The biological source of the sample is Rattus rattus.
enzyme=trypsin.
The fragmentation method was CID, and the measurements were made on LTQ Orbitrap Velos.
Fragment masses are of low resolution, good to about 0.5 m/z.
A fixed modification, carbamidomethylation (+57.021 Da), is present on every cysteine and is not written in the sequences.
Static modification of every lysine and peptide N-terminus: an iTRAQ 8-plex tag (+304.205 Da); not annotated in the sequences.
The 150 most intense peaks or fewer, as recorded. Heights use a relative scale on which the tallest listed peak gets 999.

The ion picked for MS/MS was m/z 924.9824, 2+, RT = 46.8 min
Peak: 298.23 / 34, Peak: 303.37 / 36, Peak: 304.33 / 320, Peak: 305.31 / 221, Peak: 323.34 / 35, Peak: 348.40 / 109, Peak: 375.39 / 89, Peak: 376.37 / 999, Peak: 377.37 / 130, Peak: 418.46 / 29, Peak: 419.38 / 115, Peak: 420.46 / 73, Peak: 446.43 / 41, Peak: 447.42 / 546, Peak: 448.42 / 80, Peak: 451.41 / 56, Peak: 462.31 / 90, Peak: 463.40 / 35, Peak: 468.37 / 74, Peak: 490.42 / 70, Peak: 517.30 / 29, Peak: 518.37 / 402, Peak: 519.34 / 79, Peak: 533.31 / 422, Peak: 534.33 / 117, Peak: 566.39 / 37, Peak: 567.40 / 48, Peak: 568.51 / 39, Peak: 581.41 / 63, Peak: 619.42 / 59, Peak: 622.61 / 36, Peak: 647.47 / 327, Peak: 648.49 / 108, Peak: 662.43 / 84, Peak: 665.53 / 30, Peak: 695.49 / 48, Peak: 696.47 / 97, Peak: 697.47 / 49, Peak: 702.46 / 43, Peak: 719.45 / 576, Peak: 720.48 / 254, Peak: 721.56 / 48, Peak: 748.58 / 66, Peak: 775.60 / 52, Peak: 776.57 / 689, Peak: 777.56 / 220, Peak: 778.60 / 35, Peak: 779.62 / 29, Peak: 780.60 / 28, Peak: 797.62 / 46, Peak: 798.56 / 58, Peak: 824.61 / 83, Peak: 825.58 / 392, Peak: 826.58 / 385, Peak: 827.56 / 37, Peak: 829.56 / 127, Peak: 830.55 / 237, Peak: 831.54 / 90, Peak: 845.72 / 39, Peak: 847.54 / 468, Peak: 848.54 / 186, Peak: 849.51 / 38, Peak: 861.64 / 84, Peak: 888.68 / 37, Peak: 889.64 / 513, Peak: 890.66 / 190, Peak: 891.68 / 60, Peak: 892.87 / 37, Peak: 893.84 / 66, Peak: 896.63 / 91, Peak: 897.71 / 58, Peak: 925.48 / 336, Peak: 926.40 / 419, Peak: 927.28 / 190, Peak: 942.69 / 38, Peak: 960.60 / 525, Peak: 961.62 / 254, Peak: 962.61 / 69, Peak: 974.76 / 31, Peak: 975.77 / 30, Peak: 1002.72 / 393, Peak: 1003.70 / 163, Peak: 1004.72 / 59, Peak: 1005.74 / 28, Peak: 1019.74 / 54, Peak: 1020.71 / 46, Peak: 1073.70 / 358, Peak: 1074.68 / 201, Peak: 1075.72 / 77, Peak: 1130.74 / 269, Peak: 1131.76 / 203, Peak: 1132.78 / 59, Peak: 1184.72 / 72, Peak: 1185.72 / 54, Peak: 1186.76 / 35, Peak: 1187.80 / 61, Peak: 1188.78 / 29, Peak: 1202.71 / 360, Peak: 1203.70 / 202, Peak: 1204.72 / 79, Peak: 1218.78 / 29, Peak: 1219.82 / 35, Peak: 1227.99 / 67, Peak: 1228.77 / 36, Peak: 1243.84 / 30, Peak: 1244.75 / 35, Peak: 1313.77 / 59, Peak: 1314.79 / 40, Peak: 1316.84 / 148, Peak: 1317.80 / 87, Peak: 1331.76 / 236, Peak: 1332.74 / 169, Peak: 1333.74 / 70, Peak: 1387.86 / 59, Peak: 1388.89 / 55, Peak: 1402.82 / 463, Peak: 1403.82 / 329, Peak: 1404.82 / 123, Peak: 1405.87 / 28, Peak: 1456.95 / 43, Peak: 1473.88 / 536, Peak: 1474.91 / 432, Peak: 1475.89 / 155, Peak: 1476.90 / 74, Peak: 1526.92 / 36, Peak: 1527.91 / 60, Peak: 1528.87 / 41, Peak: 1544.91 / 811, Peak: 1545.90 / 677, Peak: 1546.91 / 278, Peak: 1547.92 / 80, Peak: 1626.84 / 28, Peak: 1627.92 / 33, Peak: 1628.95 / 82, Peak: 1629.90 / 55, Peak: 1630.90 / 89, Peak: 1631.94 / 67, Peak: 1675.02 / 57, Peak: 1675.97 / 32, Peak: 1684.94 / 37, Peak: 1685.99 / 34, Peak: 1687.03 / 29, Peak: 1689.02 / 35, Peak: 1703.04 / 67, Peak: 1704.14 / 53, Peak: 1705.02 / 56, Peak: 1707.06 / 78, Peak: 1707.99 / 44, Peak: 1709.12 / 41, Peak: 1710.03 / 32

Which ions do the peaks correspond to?
376.37: b(1)
776.57: b(5)
719.45: y(7)
447.42: b(2)
1473.88: y(14)
960.60: y(9)
889.64: b(6)
847.54: y(8)
1402.82: y(13)
533.31: y(5)
518.37: b(3)
1002.72: b(7)
1202.71: y(11)
1073.70: y(10)
1403.82: y(13)+i
647.47: b(4)
304.33: y(2)
1130.74: b(8)
961.62: y(9)+i
720.48: y(7)+i
830.55: y(8)-17
1331.76: y(12)
777.56: b(5)+i
1131.76: b(8)+i
1203.70: y(11)+i
1074.68: y(10)+i
890.66: b(6)+i
848.54: y(8)+i
1332.74: y(12)+i
1003.70: b(7)+i
1316.84: b(10)
377.37: b(1)+i
829.56: y(8)-18
534.33: y(5)+i
419.38: a(2)
348.40: a(1)
648.49: b(4)+i
462.31: y(4)
831.54: y(8)-17+i
375.39: y(3)
1317.80: b(10)+i
662.43: y(6)
861.64: a(6)
448.42: b(2)+i
519.34: b(3)+i
1184.72: y(11)-18
490.42: a(3)
748.58: a(5)
1187.80: b(9)
1527.91: b(13)-18
1387.86: b(11)
619.42: a(4)
1313.77: y(12)-18
1675.02: b(14)
1388.89: b(11)+i
942.69: y(9)-18
463.40: y(4)+i
1675.97: b(14)+i
974.76: a(7)
1188.78: b(9)+i

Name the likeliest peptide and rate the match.
AAAEELLQGEASAER 0.99

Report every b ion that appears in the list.
b1, b2, b3, b4, b5, b6, b7, b8, b9, b10, b11 and b14.

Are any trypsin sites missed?
None were missed.